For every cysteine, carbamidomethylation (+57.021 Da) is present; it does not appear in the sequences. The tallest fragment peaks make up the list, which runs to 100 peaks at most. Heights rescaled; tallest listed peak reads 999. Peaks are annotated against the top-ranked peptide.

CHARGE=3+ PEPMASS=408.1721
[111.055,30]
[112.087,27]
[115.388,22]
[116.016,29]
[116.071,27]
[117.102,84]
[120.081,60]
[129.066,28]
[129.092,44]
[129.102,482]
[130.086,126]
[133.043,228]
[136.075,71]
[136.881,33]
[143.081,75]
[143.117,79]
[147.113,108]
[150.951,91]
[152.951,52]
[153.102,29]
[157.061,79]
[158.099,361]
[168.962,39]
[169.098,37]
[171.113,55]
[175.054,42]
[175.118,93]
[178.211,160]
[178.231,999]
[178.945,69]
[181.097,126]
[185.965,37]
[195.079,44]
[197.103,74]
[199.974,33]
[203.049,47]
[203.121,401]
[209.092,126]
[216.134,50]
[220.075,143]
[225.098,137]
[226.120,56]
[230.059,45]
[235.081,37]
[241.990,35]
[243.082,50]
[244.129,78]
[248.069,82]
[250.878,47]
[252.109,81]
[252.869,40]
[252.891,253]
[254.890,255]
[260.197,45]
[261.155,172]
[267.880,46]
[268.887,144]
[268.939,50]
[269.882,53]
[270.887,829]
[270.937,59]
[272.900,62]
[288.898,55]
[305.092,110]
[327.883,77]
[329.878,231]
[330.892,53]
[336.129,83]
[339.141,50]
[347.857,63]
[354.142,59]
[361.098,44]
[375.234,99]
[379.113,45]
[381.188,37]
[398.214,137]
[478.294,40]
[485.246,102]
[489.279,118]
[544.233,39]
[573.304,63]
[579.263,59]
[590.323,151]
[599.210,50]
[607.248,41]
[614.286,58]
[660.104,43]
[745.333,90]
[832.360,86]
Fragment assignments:
y1 +K 147.11
y2 +N 261.16
y3 +H 398.21
y4 +S 485.25
y5 +E 614.29
y6 +M 745.33
y7 +S 832.36
y1-18 129.10
y1-17 130.09
y2-17 244.13
y3-17 381.19
a2 203.12
imm(C(cam)) 133.04
Call: MVCSMESHNK (confidence 90%)
Modifications: only the fixed ones; Chemical formula: C47H79N15O17S3; Mass error: +0.3 ppm; Cleavages seen: 7 of 9; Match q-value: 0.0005

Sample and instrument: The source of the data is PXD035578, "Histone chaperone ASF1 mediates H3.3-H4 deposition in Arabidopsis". The sample was obtained from Arabidopsis thaliana. Proteolytic enzyme: trypsin. Fragmentation = HCD.